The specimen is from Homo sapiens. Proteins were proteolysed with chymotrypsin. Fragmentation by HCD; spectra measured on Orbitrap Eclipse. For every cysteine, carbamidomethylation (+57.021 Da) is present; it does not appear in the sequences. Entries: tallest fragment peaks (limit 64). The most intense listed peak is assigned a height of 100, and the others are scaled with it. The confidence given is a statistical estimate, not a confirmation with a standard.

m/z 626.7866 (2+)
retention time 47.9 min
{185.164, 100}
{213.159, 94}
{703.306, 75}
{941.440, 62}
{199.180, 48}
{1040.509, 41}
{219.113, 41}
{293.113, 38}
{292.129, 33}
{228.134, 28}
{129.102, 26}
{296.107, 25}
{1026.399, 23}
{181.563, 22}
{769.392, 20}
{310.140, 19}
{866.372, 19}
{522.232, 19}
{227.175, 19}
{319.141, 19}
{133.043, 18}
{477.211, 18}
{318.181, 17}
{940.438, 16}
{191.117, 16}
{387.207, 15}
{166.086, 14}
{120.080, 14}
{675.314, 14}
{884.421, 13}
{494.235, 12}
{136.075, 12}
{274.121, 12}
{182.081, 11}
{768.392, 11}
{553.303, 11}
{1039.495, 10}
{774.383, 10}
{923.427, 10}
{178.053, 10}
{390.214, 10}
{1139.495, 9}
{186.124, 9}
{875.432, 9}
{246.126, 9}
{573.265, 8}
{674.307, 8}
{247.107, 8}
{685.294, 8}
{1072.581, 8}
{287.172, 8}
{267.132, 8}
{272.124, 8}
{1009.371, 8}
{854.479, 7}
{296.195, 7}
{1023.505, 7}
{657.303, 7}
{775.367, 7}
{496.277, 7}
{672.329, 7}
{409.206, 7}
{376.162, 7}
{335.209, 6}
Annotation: 182.081 (y1), 319.141 (y2), 376.162 (y3), 477.211 (y4), 703.306 (y6), 866.372 (y7), 1026.399 (y8), 1139.495 (y9), 227.175 (b2), 387.207 (b3), 685.294 (y6-H2O), 199.180 (a2), 522.232 (int. PETGH), 133.043 (imm C(cam)), 136.075 (imm Y)
Call: IICYPETGHY (0.99)
Mods: only the fixed ones; Elemental formula: C57H81N13O17S; Theoretical neutral mass: 1251.5594 Da; Backbone bonds with an ion: 8 of 9; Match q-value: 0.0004; Termini: one end was not made by the enzyme; Order not shown by the fragments: P5-E6